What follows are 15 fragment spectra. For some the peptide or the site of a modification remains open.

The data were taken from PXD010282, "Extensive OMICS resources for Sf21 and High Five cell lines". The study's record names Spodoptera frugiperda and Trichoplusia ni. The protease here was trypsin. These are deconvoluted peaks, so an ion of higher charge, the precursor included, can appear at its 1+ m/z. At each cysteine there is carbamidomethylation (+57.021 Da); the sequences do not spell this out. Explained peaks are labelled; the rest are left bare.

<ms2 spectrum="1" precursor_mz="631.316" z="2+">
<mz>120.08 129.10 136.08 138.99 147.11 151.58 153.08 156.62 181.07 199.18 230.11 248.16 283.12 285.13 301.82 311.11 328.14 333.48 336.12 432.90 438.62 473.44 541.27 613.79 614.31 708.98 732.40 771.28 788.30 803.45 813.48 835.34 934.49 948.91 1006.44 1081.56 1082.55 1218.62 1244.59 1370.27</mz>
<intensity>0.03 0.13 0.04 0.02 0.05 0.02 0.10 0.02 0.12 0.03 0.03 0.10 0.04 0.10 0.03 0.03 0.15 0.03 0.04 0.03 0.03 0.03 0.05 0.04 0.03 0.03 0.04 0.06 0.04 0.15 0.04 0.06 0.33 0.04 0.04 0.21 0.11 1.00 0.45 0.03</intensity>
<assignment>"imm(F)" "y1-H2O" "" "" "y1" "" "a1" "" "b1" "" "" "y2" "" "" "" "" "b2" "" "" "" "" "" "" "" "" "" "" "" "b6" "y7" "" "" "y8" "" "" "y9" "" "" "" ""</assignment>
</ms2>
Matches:
#1 [Carbamyl]-HFMAEEILTK (prob. 85%)
From protein: Spectrin beta chain, non-erythrocytic 1 isoform X1 (LOC113507246, A0A7E5WZP3)

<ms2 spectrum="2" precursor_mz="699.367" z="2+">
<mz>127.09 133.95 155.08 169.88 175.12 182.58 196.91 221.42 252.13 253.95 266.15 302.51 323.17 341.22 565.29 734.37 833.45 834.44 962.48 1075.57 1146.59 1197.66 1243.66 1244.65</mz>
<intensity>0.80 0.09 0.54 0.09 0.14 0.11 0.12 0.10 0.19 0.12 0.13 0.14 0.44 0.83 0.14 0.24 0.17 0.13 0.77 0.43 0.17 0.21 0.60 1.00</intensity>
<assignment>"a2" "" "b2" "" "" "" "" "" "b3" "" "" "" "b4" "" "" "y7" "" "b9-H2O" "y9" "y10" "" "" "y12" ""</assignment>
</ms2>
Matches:
#1 GPPAIEVTSAEQAK (prob. 90%)
From protein: Protein disulfide-isomerase (LOC113501048, A0A7E5WAY7)

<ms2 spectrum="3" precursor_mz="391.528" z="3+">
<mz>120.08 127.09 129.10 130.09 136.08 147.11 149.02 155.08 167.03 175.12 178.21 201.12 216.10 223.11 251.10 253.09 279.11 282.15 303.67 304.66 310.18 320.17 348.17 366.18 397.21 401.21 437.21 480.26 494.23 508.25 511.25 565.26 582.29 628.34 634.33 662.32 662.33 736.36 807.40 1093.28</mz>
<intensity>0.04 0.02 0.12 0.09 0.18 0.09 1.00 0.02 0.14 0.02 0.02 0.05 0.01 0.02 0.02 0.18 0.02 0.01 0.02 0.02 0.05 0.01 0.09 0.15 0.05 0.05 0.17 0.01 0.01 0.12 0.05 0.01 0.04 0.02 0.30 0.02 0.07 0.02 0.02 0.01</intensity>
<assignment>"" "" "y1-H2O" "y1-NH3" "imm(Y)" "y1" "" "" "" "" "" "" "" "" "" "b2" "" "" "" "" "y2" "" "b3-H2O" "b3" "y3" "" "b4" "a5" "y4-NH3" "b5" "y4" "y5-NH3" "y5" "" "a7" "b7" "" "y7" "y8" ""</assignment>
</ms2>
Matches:
#1 HDIAAT[Dehydrated]ANSYK (prob. 90%)
From protein: Aconitate hydratase, mitochondrial (LOC113494725, A0A7E5VL02)

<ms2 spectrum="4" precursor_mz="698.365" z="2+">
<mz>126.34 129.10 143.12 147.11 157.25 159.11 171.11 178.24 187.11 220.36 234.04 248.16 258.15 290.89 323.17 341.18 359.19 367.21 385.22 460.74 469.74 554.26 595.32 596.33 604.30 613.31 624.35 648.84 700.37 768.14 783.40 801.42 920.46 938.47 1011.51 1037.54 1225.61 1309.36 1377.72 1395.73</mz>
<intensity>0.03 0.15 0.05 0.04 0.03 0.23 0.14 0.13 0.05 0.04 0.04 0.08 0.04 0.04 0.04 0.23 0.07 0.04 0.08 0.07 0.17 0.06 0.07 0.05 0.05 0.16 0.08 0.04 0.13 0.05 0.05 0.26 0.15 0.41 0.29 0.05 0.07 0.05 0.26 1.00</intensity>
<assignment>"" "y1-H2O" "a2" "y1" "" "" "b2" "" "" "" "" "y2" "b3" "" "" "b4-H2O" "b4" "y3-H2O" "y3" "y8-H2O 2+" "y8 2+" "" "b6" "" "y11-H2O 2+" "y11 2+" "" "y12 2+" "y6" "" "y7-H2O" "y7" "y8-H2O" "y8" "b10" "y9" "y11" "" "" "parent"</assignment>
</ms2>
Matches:
#1 VASTVHTTVDHTK (prob. 99%)
From protein: Perilipin-4-like isoform X1 (LOC113502218, A0A7E5WFK9)

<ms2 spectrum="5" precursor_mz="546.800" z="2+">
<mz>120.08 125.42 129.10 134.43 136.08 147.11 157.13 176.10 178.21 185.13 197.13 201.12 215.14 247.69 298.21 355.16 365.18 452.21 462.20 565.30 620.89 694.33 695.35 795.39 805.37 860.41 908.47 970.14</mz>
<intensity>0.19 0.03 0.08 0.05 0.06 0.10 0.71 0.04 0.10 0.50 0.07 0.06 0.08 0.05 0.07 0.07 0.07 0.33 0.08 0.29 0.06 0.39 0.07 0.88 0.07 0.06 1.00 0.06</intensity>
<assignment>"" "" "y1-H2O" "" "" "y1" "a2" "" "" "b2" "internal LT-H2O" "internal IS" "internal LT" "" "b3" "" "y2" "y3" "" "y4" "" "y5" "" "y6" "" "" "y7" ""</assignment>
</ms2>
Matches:
#1 AILTEISW[Dioxidation]K (prob. 90%)
From protein: Acyl-coenzyme A oxidase (LOC113496636, A0A7E5VTP0)

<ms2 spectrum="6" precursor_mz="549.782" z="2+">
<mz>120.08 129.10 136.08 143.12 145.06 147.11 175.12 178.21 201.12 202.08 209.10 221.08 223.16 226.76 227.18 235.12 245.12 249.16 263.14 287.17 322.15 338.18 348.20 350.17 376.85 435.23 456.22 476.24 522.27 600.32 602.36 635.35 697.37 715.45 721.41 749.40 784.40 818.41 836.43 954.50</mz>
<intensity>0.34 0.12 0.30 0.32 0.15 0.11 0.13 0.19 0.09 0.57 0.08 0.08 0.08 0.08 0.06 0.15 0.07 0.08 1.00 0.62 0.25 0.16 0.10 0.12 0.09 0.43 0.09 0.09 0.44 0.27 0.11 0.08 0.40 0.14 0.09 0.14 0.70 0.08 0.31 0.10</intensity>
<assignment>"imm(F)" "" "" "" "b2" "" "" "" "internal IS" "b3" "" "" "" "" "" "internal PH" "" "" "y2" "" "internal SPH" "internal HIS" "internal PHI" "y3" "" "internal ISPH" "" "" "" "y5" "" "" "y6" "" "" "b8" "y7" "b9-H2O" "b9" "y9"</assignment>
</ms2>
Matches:
#1 SGGISPHISPF (prob. 99%)
From protein: Arginine-hydroxylase NDUFAF5, mitochondrial (LOC113498678, A0A7E5W249)

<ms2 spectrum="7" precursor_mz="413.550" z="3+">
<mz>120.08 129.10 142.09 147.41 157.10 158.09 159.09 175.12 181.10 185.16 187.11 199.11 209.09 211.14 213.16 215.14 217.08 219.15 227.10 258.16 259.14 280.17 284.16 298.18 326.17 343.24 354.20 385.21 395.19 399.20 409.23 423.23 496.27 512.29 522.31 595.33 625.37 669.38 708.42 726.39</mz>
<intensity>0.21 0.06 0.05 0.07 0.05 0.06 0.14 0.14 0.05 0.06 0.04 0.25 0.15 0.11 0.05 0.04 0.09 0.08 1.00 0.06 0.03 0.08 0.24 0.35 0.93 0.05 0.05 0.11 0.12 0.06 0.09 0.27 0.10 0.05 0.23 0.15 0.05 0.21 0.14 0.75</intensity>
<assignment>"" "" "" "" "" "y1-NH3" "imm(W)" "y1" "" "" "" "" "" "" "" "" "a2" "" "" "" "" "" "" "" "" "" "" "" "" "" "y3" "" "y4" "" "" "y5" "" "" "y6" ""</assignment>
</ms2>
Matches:
#1 DEWVLVSPHR isolated at M+1 (prob. 90%)

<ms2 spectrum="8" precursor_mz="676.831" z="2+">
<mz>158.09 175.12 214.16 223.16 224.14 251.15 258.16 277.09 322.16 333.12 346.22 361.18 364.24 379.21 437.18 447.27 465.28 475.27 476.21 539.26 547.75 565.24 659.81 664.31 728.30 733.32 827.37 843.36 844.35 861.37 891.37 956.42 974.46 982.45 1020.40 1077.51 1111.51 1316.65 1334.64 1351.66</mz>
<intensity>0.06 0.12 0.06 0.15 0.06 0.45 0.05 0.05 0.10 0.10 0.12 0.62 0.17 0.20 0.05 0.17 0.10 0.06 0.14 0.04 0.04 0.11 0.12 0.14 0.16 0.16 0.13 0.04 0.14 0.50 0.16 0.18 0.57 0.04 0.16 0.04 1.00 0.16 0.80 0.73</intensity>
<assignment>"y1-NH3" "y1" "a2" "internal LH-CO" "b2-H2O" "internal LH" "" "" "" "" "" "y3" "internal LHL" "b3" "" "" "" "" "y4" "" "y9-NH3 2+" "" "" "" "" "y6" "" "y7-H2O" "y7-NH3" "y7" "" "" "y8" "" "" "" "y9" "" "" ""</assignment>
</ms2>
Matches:
#1 QLHLQQEN[Deamidated]GER (prob. 99%)
From protein: Methylosome subunit pICln-like (LOC113505175, A0A7E5WTS1)

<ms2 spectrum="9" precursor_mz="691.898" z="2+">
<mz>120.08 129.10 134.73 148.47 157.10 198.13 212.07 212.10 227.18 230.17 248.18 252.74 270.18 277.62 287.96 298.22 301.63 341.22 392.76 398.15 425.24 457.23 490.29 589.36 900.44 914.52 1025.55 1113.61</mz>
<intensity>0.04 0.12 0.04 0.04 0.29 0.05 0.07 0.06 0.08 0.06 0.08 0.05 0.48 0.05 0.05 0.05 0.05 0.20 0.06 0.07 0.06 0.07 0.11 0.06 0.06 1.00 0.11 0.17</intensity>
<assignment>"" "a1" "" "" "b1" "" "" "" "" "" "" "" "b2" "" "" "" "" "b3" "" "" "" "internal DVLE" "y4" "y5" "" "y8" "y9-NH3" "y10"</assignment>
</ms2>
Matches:
#1 [Carbamyl]-LLAQPLDVLETK (prob. 85%)

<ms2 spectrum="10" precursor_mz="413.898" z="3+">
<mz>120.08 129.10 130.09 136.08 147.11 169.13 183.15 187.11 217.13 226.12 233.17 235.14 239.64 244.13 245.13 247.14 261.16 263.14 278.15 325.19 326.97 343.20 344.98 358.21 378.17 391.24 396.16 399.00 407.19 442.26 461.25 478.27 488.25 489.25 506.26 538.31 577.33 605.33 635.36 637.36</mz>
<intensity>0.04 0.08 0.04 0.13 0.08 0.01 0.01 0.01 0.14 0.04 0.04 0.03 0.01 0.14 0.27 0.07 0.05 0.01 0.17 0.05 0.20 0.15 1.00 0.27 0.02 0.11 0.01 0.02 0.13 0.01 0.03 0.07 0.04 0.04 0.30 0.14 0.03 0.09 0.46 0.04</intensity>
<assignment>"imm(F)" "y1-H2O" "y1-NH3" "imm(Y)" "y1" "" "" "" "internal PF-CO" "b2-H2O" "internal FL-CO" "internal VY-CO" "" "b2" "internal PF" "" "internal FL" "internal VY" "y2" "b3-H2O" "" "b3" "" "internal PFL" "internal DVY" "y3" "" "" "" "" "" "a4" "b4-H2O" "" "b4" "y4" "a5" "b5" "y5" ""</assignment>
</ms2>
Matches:
#1 KDVYVPFLMK (prob. 99%)
From protein: NPC intracellular cholesterol transporter 1 isoform X1 (LOC113497190, A0A7E5VWB4)

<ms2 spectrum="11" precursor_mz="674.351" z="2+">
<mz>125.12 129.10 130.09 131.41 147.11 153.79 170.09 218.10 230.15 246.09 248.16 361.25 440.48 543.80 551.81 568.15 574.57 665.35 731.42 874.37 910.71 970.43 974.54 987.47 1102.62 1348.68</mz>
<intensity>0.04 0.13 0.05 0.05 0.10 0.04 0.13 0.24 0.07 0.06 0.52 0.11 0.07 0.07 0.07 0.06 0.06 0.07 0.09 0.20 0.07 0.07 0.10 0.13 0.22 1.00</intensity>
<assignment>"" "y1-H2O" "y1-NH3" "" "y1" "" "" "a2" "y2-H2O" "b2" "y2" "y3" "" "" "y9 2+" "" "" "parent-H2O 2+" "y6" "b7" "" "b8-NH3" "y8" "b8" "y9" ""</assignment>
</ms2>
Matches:
#1 NMQDKQEIITK (prob. 99%)

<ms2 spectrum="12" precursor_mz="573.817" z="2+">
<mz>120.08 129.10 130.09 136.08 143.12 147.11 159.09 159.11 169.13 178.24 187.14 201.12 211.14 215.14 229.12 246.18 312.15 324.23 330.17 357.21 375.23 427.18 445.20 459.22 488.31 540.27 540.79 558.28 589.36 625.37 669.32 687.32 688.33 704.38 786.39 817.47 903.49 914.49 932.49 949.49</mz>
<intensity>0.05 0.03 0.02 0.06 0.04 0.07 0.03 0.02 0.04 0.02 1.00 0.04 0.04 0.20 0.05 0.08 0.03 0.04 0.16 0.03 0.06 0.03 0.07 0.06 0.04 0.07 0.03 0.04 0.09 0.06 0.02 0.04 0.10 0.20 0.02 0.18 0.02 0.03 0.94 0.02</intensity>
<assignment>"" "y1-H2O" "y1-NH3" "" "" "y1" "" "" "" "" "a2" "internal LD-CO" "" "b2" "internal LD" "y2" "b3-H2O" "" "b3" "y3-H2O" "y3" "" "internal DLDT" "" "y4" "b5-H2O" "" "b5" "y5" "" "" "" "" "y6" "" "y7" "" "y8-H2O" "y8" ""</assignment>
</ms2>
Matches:
#1 TLDLDTIEVK (prob. 99%)
From protein: leucine--tRNA ligase (LOC113508534, A0A7E5X4Q3)

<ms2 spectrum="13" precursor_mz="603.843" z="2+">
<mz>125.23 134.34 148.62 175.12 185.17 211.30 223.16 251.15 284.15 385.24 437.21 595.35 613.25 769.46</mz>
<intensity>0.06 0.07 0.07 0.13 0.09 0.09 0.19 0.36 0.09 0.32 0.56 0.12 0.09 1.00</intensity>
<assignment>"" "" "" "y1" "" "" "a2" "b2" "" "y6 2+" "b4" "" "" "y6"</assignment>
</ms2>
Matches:
#1 HLADPEVLRR isolated at M+1 (prob. 75%)

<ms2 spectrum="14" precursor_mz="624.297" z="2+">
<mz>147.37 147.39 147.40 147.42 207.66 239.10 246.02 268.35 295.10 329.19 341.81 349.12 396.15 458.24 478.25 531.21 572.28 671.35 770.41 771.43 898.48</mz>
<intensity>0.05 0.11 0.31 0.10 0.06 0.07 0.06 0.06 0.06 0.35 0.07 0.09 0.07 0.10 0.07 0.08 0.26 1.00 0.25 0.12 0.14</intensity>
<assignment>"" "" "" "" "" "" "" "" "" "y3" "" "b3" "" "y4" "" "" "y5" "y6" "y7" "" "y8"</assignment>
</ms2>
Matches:
#1 SNM[Oxidation]QVVNEPGR isolated at M+1 (prob. 99%)
From protein: CCR4-NOT transcription complex subunit 1 (LOC113504324, A0A7E5WNX7)

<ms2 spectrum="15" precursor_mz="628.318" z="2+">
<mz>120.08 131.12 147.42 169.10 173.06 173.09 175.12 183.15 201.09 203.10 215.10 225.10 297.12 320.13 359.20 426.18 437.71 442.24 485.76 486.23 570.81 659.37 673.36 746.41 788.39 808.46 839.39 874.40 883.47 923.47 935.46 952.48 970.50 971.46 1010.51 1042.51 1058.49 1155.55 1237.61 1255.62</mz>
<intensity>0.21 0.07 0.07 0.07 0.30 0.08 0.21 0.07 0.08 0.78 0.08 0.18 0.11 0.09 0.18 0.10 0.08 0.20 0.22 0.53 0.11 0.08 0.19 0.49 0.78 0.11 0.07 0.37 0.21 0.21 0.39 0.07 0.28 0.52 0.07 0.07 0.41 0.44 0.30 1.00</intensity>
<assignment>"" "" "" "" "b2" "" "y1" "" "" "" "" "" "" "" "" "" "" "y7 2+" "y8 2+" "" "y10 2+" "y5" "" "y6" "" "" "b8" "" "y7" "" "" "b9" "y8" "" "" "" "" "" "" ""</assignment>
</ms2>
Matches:
#1 DGISHSEILER (prob. 99%)